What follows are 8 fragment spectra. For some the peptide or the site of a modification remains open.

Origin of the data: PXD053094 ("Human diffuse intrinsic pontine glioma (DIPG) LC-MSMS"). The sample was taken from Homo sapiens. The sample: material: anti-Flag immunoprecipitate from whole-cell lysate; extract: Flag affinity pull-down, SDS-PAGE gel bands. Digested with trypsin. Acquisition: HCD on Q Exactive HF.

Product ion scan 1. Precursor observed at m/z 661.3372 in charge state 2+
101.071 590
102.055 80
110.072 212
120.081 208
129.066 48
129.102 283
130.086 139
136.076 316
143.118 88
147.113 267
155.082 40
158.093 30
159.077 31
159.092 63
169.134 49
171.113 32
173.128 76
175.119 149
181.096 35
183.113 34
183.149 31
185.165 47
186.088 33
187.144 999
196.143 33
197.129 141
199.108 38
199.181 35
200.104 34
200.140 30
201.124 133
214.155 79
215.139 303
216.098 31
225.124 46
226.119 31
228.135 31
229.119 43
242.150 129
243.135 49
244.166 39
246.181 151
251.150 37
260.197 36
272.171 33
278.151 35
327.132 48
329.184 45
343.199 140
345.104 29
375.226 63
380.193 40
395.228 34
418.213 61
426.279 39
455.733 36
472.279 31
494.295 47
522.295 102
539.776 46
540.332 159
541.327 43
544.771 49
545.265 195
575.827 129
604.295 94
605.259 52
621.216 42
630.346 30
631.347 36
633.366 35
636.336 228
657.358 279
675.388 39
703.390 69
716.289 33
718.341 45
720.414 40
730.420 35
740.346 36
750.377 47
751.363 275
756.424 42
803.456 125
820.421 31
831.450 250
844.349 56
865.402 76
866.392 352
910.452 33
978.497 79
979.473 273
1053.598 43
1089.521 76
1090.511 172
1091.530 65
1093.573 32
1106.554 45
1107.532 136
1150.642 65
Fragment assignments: imm. Q 101.07; imm. E 102.06; imm. F 120.08; y(1)-H2O+ 129.10; y(1)-NH3+ 130.09; y(1)+ 147.11; a(2)+ 187.14; b(2)-H2O+ 197.13; internal LD-CO 201.12; internal LQ-CO 214.16; b(2)+ 215.14; internal LD 229.12; internal LQ 242.15; y(2)+ 246.18; b(3)+ 343.20; internal DN[Deamidated]N 345.10; y(3)+ 375.23; y(4)+ 522.30; y(9)-H2O++ 545.27; y(5)+ 636.34; y(6)+ 751.36; y(7)+ 866.39; y(8)+ 979.47; y(9)-H2O+ 1089.52; y(9)-NH3+ 1090.51; y(9)+ 1107.53
Call: TLQLDN[Deamidated]NFEVK
Match confidence: fairly high

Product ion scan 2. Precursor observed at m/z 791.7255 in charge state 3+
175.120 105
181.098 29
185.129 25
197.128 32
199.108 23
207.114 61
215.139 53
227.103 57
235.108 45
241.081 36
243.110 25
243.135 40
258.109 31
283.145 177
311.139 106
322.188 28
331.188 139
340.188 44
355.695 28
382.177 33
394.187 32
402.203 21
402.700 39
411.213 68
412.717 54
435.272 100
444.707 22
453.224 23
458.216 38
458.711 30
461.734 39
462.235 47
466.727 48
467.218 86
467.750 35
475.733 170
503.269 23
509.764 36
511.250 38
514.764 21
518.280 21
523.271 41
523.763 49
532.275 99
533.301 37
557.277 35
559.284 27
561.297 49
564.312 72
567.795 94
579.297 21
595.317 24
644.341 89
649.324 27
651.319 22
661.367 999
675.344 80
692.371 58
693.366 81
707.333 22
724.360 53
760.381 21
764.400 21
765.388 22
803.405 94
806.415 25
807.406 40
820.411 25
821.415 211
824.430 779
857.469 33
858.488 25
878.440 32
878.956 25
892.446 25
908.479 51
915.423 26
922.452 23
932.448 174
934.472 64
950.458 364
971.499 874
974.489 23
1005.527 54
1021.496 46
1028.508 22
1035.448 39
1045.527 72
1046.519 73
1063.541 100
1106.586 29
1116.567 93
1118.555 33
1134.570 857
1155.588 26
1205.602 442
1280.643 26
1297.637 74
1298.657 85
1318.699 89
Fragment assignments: y(1)+ 175.12; b(2)+ 185.13; y(2)+ 322.19; b(9)++ 511.25; b(10)-NH3++ 559.28; b(10)++ 567.80; b(12)++ 675.34; b(8)+ 892.45; b(9)+ 1021.50; b(10)-H2O+ 1116.57
Call: ALRSDSYVELSQYRDQHFR isolated at M+3
Match confidence: very low
Next best: ALRSDSYVELSQYRDQ[Deamidated]HFR isolated at M+2 (very low)
A deamidated peptide is hard to tell from a heavier isotope of the unmodified one.

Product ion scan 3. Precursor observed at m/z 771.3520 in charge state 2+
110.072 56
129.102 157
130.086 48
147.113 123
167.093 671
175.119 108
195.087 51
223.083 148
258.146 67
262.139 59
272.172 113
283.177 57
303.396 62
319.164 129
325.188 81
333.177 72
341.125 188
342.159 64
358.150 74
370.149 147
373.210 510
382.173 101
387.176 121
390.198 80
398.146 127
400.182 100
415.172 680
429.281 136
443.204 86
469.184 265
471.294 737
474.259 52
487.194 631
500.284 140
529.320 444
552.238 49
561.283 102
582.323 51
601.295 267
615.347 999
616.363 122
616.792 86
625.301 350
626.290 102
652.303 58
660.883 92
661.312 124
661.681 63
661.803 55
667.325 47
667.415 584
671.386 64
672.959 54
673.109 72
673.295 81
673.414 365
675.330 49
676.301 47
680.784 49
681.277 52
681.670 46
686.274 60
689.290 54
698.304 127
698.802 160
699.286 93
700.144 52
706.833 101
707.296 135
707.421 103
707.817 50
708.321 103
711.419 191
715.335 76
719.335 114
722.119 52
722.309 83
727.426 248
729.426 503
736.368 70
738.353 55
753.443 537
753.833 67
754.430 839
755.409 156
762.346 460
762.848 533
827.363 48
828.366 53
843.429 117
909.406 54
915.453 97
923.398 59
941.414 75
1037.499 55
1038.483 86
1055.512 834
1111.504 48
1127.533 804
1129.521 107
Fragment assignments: nothing assigned
Call: unassigned

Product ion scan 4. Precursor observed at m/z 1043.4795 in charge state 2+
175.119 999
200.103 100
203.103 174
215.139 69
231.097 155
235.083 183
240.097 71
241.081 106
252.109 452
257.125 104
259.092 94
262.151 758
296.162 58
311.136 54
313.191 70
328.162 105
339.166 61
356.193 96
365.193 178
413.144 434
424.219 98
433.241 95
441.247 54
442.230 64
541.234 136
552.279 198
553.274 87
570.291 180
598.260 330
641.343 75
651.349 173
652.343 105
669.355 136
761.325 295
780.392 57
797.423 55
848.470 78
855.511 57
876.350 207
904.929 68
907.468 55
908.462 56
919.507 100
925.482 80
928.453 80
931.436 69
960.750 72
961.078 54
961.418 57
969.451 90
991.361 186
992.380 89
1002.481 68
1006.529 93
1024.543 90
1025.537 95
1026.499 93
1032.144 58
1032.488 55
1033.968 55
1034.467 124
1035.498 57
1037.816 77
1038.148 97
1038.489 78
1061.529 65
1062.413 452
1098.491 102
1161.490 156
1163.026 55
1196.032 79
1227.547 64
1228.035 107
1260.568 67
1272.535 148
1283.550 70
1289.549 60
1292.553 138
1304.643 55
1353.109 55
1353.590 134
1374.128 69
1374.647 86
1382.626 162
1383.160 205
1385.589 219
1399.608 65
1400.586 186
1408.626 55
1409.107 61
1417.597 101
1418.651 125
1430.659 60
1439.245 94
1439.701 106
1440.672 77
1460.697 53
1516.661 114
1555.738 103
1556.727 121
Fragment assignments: y(1)+ 175.12; internal AQ 200.10; a(2)+ 215.14; internal QQ 257.13; y(2)+ 262.15; b(3)-H2O+ 296.16; internal AQQ 328.16; internal QQV 356.19; y(3)+ 413.14; b(4)-H2O+ 424.22; internal LAQQ 441.25; b(4)+ 442.23; y(4)+ 541.23; b(5)-H2O+ 552.28; b(5)+ 570.29; y(5)+ 598.26; b(6)-H2O+ 651.35; b(6)+ 669.36; y(6)+ 761.33; b(7)-NH3+ 780.39; b(7)+ 797.42; y(7)+ 876.35; b(8)-H2O+ 907.47; b(8)-NH3+ 908.46; b(8)+ 925.48; y(8)+ 991.36; b(9)-H2O+ 1006.53; b(9)+ 1024.54; precursor-H2O++ 1034.47; y(9)+ 1062.41; y(10)+ 1161.49; y(11)-NH3+ 1272.54; y(11)+ 1289.55; y(12)-H2O+ 1399.61; y(12)-NH3+ 1400.59; y(12)+ 1417.60; y(13)+ 1516.66
Call: ELAQQVQQVADDYGKC[Trioxidation]SR
Match confidence: fairly high

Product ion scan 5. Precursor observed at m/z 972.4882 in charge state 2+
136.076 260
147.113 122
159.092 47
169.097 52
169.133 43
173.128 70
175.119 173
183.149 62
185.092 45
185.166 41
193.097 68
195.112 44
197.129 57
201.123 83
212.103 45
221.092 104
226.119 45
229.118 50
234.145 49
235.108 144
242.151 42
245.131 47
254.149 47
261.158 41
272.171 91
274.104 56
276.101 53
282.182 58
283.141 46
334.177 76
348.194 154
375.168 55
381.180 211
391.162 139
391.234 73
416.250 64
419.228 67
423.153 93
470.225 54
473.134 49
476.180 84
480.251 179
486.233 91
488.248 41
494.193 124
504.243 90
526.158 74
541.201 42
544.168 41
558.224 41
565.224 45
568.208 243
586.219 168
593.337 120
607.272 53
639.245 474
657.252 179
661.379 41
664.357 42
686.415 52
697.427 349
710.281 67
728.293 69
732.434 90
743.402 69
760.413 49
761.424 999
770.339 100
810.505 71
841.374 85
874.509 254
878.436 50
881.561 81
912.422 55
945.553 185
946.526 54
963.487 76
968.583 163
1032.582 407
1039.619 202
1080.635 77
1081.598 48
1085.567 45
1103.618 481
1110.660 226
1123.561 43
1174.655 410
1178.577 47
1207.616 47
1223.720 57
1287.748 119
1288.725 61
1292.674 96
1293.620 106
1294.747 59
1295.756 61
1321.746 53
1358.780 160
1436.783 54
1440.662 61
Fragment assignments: imm. Y 136.08; y(1)+ 147.11; internal PA 169.10; y(2)+ 234.15; b(2)+ 235.11; internal ALP 282.18; b(3)+ 348.19; y(3)+ 381.18; y(4)-CH4SO+ 416.25; internal AIC[Trioxidation]S 423.15; y(4)+ 480.25; a(5)+ 558.22; b(5)-H2O+ 568.21; b(5)+ 586.22; y(5)+ 593.34; b(6)-H2O+ 639.25; b(6)+ 657.25; y(7)-CH4SO+ 697.43; y(7)-H2O+ 743.40; y(7)+ 761.42; b(7)+ 770.34; b(8)+ 841.37; y(8)+ 874.51; b(9)+ 912.42; y(9)+ 945.55; precursor-H2O++ 963.49; y(10)-CH4SO+ 968.58; y(10)+ 1032.58; y(11)-CH4SO+ 1039.62; y(11)+ 1103.62; y(12)-CH4SO+ 1110.66; y(12)+ 1174.66; y(13)+ 1287.75; y(14)+ 1358.78
Call: YAIC[Trioxidation]SALAASALPALVM[Oxidation]SK
Match confidence: fairly high

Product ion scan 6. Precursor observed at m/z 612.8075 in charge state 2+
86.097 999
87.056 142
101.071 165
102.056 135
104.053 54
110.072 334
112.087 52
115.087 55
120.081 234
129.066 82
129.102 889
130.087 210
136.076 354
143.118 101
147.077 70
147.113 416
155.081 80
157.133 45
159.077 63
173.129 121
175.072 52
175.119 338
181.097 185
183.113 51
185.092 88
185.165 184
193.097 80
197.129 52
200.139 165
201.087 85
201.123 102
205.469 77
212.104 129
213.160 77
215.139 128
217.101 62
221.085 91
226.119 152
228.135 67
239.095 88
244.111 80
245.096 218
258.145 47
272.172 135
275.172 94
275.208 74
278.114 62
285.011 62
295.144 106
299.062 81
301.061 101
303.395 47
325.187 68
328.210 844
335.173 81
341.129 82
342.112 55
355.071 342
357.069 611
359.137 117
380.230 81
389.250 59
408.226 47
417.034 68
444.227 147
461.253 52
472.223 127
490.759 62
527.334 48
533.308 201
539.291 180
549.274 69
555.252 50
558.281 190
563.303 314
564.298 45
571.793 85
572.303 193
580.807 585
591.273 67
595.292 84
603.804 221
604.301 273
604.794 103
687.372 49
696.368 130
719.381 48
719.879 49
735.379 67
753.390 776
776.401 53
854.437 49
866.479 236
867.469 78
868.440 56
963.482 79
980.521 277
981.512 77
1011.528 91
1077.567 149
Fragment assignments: imm. L/I 86.10; imm. N 87.06; imm. M 104.05; y(1)-H2O+ 129.10; y(1)-NH3+ 130.09; imm. Y 136.08; y(1)+ 147.11; b(2)-CH4SO+ 181.10; a(2)+ 217.10; b(2)+ 245.10; y(2)+ 275.21; internal GYG 278.11; internal PNI 325.19; b(3)-H2O+ 341.13; b(3)-NH3+ 342.11; b(3)+ 359.14; y(3)+ 389.25; b(4)-CH4SO+ 408.23; a(4)+ 444.23; b(4)+ 472.22; y(9)++ 490.76; y(5)+ 533.31; y(10)++ 539.29; precursor-CH4SO++ 580.81; precursor-H2O++ 603.80; precursor-NH3++ 604.30; y(6)+ 696.37; y(7)-H2O+ 735.38; y(7)+ 753.39; y(8)+ 866.48; y(9)-NH3+ 963.48; y(9)+ 980.52; y(10)+ 1077.57
Call: M[Oxidation]PNIGYGSNKK
Match confidence: high

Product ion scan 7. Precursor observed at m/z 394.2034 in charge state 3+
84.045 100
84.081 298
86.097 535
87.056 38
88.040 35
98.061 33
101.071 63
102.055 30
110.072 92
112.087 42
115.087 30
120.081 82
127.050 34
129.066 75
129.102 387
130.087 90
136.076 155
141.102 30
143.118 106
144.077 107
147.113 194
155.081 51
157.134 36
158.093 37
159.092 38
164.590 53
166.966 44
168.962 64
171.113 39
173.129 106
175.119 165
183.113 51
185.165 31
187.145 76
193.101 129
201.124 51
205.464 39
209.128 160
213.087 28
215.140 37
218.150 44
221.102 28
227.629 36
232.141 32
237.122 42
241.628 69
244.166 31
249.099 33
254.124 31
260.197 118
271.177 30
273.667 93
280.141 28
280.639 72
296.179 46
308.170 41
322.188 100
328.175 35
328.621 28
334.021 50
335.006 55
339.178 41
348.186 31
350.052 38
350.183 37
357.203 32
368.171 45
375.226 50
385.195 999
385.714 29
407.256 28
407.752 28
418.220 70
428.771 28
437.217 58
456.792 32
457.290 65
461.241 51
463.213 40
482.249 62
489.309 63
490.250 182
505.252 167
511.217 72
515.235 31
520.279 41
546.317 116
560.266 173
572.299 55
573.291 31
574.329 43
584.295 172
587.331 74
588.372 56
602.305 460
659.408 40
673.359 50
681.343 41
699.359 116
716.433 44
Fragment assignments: imm. N 87.06; imm. R-NH3 112.09; a(1)+ 144.08; y(1)-NH3+ 158.09; imm. W 159.09; b(2)++ 164.59; y(1)+ 175.12; b(3)++ 193.10; y(2)+ 232.14; b(4)++ 241.63; b(2)+ 328.18; y(6)++ 350.18; a(3)+ 357.20; b(3)-NH3+ 368.17; b(3)+ 385.20; y(3)+ 418.22; b(4)+ 482.25; y(4)+ 505.25; y(5)-H2O+ 584.30; y(5)+ 602.31; y(6)-H2O+ 681.34; y(6)+ 699.36
Call: [Carbamidomethyl]-NRGPPPSWGR
Match confidence: medium

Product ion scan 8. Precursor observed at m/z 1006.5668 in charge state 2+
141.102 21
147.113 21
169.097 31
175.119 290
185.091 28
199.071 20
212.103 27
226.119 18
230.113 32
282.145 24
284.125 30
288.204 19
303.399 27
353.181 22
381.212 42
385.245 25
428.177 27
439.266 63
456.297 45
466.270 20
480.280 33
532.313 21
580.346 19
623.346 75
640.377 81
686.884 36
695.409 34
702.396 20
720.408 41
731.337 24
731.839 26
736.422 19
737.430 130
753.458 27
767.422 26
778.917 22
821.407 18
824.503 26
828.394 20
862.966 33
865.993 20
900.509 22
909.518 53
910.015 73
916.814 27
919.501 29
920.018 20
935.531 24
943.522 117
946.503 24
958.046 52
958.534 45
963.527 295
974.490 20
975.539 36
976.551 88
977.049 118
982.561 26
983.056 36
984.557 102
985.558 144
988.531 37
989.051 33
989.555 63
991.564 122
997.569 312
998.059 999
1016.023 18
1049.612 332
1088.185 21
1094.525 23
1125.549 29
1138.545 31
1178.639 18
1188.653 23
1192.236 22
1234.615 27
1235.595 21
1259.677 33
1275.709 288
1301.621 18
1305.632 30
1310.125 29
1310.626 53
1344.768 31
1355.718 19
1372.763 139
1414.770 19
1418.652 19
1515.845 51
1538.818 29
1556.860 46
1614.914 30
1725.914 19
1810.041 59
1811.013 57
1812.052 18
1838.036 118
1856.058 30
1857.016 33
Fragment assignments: internal PA-CO 141.10; internal PA 169.10; y(1)+ 175.12; internal PS 185.09; internal PQ 226.12; b(3)+ 282.15; y(2)+ 288.20; internal PSPA 353.18; b(4)+ 381.21; y(4)-NH3+ 439.27; y(4)+ 456.30; internal PSPAI 466.27; b(5)+ 480.28; y(6)-NH3+ 623.35; y(6)+ 640.38; b(13)++ 686.88; b(7)-NH3+ 720.41; y(7)-NH3+ 736.42; b(7)+ 737.43; y(7)+ 753.46; b(15)++ 778.92; y(8)+ 824.50; b(17)++ 862.97; y(16)++ 865.99; y(17)-H2O++ 900.51; y(17)++ 909.52; y(17)++ isotope 910.02; b(18)++ 919.50; y(9)-NH3+ 935.53; b(9)-NH3+ 946.50; y(18)++ 958.05; b(9)+ 963.53; precursor-H2O++ 997.57; precursor-NH3++ 998.06; y(10)+ 1049.61; y(11)+ 1178.64; b(11)+ 1188.65; b(12)+ 1259.68; y(12)+ 1275.71; a(13)+ 1344.77; b(13)-NH3+ 1355.72; b(13)+ 1372.76; y(13)-NH3+ 1414.77; y(14)-NH3+ 1515.85; b(15)-H2O+ 1538.82; b(15)+ 1556.86; y(15)-NH3+ 1614.91; b(18)+ 1838.04
Call: PPSVVTRPEPQALPSPAIR
Match confidence: high